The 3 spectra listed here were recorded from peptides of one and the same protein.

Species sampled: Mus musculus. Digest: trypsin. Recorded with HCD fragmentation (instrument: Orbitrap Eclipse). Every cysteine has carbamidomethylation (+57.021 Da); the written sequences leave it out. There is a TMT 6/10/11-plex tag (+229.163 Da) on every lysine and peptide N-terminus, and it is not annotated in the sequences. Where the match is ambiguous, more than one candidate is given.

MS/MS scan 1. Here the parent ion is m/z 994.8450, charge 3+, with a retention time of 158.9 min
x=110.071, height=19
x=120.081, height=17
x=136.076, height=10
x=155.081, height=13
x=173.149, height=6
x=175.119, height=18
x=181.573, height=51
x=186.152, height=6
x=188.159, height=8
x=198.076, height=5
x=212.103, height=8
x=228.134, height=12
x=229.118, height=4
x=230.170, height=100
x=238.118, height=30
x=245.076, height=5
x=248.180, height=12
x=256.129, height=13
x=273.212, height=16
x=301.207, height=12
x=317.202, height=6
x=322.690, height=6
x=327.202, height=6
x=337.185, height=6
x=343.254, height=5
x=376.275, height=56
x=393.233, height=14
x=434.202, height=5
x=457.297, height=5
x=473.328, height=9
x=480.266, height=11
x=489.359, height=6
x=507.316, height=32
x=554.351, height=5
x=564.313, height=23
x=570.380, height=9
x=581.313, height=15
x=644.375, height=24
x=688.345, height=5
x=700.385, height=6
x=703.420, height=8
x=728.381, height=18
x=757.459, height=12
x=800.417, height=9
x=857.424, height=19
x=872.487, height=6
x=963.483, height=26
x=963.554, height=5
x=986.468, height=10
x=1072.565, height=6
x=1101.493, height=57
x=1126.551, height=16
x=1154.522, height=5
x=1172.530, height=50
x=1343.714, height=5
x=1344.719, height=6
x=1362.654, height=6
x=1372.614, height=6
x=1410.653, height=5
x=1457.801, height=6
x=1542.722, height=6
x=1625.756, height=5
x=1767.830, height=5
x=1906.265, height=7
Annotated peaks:
y1 376.275
y2 507.316
y3 644.375
y3(2+) 322.690
y4 757.459
y5 872.487
y7 1072.565
y10 1343.714
b1 393.233
b2 480.266
b3 581.313
b4 728.381
b5 857.424
b6 986.468
b7 1101.493
b8 1172.530
b8-H2O 1154.522
a4 700.385
internal PG 155.081
internal DL 229.118
internal PGT-H2O 238.118
internal ED 245.076
internal PGT 256.129
Imm-H 110.071
Imm-F 120.081
Imm-Y 136.076
whole tag 230.170
y10 iso1 1344.719
Leading candidate: YSTFEEDAPGTVIGTLAEDLHMK (prob. 99%)

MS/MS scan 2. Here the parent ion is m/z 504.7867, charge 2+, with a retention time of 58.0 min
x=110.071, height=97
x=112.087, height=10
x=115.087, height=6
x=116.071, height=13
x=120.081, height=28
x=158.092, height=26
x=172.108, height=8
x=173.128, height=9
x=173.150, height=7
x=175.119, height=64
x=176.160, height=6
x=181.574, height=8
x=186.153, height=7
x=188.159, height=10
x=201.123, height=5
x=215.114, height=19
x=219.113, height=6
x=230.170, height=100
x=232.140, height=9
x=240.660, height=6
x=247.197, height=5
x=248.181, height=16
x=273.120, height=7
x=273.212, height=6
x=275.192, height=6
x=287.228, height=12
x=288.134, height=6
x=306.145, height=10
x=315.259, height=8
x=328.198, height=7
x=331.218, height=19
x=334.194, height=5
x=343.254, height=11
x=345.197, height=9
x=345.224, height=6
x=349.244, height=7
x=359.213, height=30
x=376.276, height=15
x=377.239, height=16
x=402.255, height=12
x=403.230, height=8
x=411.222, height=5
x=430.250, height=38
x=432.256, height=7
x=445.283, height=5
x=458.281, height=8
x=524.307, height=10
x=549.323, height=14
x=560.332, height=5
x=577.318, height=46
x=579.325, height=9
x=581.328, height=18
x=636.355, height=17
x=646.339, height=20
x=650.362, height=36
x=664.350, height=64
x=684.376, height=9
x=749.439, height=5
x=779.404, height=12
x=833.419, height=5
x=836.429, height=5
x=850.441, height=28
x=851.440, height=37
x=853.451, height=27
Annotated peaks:
y1 175.119
y2 232.140
y3 345.224
y4 432.256
y5 579.325
y6 650.362
b1 359.213
b2 430.250
b3 577.318
b4 664.350
y1-NH3 158.092
y2-NH3 215.114
y3-NH3 328.198
b4-H2O 646.339
a1 331.218
a2 402.255
a3 549.323
a4 636.355
internal SI-CO 173.128
internal SI 201.123
internal AF 219.113
internal AFS-H2O 288.134
internal AFS 306.145
Imm-R-NH3 112.087
Imm-F 120.081
whole tag 230.170
Leading candidate: EAFSIGR (prob. 99%)

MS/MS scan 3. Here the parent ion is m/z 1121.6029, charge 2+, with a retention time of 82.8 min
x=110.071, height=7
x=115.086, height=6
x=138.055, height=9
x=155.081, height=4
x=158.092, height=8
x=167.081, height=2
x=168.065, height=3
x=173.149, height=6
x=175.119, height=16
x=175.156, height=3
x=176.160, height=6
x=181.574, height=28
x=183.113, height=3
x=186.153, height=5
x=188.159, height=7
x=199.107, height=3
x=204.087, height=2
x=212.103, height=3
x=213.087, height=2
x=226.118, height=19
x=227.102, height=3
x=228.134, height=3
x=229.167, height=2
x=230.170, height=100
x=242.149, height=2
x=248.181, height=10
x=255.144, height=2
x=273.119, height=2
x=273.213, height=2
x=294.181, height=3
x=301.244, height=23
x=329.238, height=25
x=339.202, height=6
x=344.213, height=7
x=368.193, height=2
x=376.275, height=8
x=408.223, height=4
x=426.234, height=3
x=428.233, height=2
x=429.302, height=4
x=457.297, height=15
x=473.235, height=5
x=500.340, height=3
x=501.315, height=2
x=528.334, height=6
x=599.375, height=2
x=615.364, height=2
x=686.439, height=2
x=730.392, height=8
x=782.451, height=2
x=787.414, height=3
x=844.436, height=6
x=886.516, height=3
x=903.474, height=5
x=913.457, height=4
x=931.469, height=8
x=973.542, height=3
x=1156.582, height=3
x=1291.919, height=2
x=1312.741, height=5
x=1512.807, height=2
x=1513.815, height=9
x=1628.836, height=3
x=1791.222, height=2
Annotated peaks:
y1 175.119
y4 501.315
y8 886.516
y9 973.542
y15 1512.807
b1 329.238
b2 457.297
b3 528.334
b4 615.364
b5 730.392
b6 787.414
b7 844.436
b8 931.469
b10 1156.582
y1-NH3 158.092
y7-NH3 782.451
b8-H2O 913.457
a1 301.244
a2 429.302
a3 500.340
a8 903.474
internal SNA 273.119
internal PQL 339.202
internal SPQL 426.234
whole tag 230.170
Leading candidate: VQASDGGSPQLSSNALVQVR (prob. 99%)

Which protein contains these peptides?
Protocadherin-8 (Pcdh8, Q7TSK3).

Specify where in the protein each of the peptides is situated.
YSTFEEDAPGTVIGTLAEDLHMK (34-56), VQASDGGSPQLSSNALVQVR (579-598), EAFSIGR (660-666).

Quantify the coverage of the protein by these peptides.
Residues covered: 50; residues in the protein: 1070; coverage: 5%.